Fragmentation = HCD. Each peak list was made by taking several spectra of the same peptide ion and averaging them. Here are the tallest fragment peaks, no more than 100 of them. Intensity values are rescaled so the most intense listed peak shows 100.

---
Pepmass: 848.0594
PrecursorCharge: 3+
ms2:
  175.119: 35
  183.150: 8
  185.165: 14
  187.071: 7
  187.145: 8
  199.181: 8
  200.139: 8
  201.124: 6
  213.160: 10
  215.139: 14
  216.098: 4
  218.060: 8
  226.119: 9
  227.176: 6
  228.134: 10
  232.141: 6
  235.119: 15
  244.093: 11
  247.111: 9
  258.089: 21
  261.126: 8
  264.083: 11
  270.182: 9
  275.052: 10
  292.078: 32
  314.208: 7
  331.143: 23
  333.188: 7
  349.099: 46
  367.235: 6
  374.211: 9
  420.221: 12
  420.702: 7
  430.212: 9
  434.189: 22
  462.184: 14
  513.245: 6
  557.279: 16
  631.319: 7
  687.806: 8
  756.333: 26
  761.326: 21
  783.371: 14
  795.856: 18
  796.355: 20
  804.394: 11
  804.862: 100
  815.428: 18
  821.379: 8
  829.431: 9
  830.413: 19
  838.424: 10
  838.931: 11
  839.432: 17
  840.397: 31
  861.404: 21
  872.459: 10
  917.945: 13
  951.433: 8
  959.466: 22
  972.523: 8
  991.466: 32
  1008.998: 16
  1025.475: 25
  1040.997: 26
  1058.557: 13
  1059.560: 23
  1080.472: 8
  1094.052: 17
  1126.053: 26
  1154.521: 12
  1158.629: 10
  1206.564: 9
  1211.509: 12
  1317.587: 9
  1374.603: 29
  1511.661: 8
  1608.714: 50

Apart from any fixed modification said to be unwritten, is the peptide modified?
Yes, the following: carbamidomethylation on C2 and oxidation on M6.

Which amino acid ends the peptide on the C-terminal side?
Arginine, i.e. R.

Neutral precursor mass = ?
Computed: 2541.156 Da. Method: (m/z − 1.00728) × 3.

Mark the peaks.
175.119: y1 +R | 333.188: y3 +SA | 420.221: y4 +S | 557.279: y5 +H | 783.371: y7 +PE | 840.397: y8 +G | 420.702: y8++ | 1025.475: y10 +GQ | 513.245: y10++ | 1154.521: y11 +E | 1317.587: y12 +Y | 1374.603: y13 +G | 687.806: y13++ | 1511.661: y14 +H | 756.333: y14++ | 1608.714: y15 +P | 804.862: y15++ | 861.404: y16++ +L | 917.945: y17++ +L | 991.466: y18++ +M(+15.99) | 1040.997: y19++ +V | 1126.053: y21++ +GL | 292.078: b2 +MC(+57.02) | 349.099: b3 +G | 462.184: b4 +L | 821.379: b7 +VM(+15.99)L | 951.433: y9-NH3 | 795.856: y15-H2O++ | 796.355: y15-NH3++ | 959.466: y18-CH4SO++ | 1008.998: y19-CH4SO++ | 1094.052: y21-CH4SO++ | 264.083: a2 | 434.189: a4 | 185.165: int. LV-CO | 187.071: int. EG | 199.181: int. LL-CO | 213.160: int. LV | 218.060: int. C(+57.02)G | 227.176: int. LL | 235.119: int. PH | 247.111: int. VM(+15.99) | 261.126: int. M(+15.99)L | 270.182: int. GLV | 331.143: int. C(+57.02)GL | 374.211: int. M(+15.99)LL | 430.212: int. C(+57.02)GLV

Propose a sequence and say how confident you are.
MC(+57.02)GLVM(+15.99)LLPHGYEGQGPEHSSAR
Certainty: 99%

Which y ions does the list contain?
y1, y3, y4, y5, y7, y8, y10, y11, y12, y13, y14, y15, y16, y17, y18, y19 and y21.